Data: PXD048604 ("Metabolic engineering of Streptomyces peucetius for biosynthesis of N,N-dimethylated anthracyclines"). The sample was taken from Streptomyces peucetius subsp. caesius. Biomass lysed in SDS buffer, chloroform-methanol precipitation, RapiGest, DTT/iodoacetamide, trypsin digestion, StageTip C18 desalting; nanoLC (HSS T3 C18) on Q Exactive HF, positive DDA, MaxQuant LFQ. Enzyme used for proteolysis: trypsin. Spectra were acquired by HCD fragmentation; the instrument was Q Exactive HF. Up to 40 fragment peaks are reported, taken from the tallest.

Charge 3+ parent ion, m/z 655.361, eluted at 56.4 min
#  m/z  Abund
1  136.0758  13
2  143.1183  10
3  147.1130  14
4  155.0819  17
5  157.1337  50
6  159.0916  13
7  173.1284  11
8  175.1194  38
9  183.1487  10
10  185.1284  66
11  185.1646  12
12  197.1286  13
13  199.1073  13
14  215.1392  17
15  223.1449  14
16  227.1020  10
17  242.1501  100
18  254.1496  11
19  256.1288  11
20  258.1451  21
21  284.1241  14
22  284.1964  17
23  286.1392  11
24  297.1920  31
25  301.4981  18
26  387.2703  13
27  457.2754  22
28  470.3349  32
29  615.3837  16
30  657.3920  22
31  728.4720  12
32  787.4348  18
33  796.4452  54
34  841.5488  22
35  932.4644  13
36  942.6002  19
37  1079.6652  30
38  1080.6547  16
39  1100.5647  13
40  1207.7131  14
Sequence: LAGMPGTEQHTLLVELVR (99%)
Modifications: none
Chemical formula: C86H146N24O26S
Matched intensity: 58%
Bond coverage: 11 of 17
Precursor neutral mass: 1963.061 Da
Order taken from the database: L1-A2, P5-E8, V14-E15, L16-V17
Peak annotations:
- int PG, 155.0819
- a2, 157.1337
- y1, 175.1194
- b2, 185.1284
- int TL-H2O, 197.1286
- int TL, 215.1392
- b3, 242.1501
- int PGT, 256.1288
- y3, 387.2703
- y5, 615.3837
- y6, 728.4720
- y14-H2O(2+), 787.4348
- y14(2+), 796.4452
- y7, 841.5488
- y8, 942.6002
- y9, 1079.6652
- y10, 1207.7131